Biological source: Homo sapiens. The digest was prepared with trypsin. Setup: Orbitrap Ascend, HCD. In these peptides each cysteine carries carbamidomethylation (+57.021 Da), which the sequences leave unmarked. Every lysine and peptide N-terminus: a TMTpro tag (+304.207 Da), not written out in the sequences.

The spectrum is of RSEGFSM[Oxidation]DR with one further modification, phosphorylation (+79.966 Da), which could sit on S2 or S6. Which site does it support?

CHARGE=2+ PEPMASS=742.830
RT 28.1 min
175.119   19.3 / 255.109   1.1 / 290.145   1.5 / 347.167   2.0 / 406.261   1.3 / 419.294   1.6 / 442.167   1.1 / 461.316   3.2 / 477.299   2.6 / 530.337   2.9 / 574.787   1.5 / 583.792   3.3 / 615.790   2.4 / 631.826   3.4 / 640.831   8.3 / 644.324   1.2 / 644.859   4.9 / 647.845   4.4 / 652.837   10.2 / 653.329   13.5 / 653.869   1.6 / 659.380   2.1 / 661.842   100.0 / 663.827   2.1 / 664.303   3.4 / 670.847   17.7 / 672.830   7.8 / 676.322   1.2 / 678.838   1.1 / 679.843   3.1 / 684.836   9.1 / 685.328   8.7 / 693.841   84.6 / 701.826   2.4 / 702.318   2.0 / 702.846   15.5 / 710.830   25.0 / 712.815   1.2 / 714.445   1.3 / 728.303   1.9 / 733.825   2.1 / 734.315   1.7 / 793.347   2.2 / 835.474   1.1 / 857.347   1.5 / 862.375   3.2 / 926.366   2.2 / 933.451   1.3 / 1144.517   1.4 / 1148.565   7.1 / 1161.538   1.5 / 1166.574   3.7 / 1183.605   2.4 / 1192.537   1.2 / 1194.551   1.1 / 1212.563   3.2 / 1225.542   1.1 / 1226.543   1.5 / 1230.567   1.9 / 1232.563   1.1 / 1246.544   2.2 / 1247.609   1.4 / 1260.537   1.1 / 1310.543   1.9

The peptide is RS[Phospho]EGFSM[Oxidation]DR; the site is S2. A modification at S2 accounts for y6+ at 728.303 and y7+ at 857.347, whereas one at S6 does not.

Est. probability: 99%
What each peak is:
175.119: y1+
290.145: y2+
461.316: b1+
530.337: b2-H3PO4+
659.380: b3-H3PO4+
664.303: y6-CH4SO+
693.841: precursor-H3PO4++
710.830: precursor-CH4SO++
728.303: y6+
733.825: precursor-H2O++
734.315: precursor-NH3++
793.347: y7-CH4SO+
857.347: y7+
926.366: y8-H3PO4+
1212.563: b8-H3PO4+
1246.544: b8-CH4SO+
1310.543: b8+